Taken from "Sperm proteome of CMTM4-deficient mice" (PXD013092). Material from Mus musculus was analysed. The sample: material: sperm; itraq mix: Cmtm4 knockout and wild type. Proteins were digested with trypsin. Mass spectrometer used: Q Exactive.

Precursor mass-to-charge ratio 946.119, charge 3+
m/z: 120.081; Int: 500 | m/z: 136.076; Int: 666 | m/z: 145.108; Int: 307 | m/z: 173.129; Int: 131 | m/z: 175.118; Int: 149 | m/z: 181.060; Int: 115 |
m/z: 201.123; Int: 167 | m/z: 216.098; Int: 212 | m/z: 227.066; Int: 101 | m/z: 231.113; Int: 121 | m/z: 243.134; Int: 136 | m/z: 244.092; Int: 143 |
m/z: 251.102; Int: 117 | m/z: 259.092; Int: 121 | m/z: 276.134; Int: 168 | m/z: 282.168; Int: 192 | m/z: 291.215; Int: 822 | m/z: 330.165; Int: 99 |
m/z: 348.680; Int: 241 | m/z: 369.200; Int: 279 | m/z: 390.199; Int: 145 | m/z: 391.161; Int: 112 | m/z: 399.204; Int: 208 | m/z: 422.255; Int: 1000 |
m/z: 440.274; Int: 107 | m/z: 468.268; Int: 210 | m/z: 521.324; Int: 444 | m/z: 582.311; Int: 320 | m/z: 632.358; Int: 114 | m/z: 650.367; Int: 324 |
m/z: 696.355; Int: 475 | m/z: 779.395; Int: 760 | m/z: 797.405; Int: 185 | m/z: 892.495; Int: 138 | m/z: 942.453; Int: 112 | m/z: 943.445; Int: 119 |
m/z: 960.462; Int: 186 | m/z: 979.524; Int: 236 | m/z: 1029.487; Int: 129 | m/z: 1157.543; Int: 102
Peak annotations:
- 120.081: immonium F
- 136.076: immonium Y
- 145.108: intact tag
- 173.129: int. SL-CO
- 201.123: int. SL
- 216.098: int. NT
- 243.134: int. LE
- 244.092: int. QD
- 251.102: int. YS
- 259.092: int. EE
- 276.134: int. QF
- 282.168: b1
- 291.215: y1
- 330.165: int. SLE
- 348.680: b5^2+
- 369.200: b2
- 390.199: b6-H2O^2+
- 391.161: int. FQD
- 399.204: b6^2+
- 422.255: y2
- 440.274: a3
- 468.268: b3
- 521.324: y3
- 582.311: b4
- 632.358: y4-H2O
- 650.367: y4
- 696.355: b5
- 797.405: b6
- 892.495: y6
- 942.453: b7-H2O
- 943.445: b7-NH3
- 960.462: b7
- 979.524: y7
- 1157.543: b9-H2O
Possible identities:
* [iTRAQ4plex]-HSVNNTYSQFQDEYSLEEVMK[iTRAQ4plex]	0.99
Modifications: an iTRAQ 4-plex tag on the N-terminus and an iTRAQ 4-plex tag on K21; Calculated monoisotopic mass: 2835.3265 Da; Matched intensity: 87%; Backbone bonds with an ion: 13 of 20; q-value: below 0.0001; Protein match: Sterol carrier protein 2 (Scp2, P32020); Protein positions: 191-211; Taxon: Mus musculus; Neutral mass: 2835.335 Da; Order taken from the database: S8-Y14, L16-E17